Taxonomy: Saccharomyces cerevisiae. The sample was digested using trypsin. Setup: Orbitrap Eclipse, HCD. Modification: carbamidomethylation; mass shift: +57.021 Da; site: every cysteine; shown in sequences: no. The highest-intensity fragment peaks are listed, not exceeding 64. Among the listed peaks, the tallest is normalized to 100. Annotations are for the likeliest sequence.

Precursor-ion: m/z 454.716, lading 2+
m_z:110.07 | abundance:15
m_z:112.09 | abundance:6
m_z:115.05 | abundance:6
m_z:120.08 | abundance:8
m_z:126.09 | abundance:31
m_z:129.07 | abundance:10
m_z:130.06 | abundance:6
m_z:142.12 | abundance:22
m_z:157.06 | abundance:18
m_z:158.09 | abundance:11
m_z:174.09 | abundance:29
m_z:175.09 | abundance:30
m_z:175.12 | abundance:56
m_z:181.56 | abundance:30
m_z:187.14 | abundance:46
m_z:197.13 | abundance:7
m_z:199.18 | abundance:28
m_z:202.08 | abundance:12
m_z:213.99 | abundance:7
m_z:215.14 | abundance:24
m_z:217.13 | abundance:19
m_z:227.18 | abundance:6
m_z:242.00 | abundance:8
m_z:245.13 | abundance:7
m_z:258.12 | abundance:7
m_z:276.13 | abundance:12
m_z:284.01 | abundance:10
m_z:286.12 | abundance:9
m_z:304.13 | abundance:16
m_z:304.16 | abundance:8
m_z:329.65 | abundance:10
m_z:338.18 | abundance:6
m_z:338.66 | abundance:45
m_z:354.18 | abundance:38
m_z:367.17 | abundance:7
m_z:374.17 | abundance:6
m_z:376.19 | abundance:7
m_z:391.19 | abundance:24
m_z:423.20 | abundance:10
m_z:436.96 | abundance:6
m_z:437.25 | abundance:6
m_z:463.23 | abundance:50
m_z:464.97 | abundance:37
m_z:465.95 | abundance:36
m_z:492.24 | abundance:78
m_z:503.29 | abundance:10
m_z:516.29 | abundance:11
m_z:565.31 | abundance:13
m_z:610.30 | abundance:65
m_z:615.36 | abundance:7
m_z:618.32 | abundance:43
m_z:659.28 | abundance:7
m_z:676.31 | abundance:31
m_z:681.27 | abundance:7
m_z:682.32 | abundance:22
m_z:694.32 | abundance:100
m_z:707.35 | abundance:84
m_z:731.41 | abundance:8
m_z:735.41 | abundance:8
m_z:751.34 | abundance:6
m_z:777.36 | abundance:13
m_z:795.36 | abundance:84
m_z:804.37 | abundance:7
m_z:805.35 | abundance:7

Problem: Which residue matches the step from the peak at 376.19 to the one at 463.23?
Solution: Observed difference: 87.04. Matching residue: serine (S). Residue mass: 87.03.

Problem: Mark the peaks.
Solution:
y1 +R 175.12
y3 +NS 376.19
y4 +S 463.23
y5 +F 610.30
y6 +P 707.35
y6++ 354.18
b2 +NS 202.08
y1-NH3 158.09
y2-NH3 245.13
y7-NH3 777.36
a2 174.09
immonium R-NH3 112.09
immonium F 120.08

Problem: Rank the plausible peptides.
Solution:
* NSPFSNSR	confident, 99%

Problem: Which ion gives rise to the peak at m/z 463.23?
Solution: At m/z 463.23 the ion is y4, which denotes the last 4 residues (SNSR), charge 1+.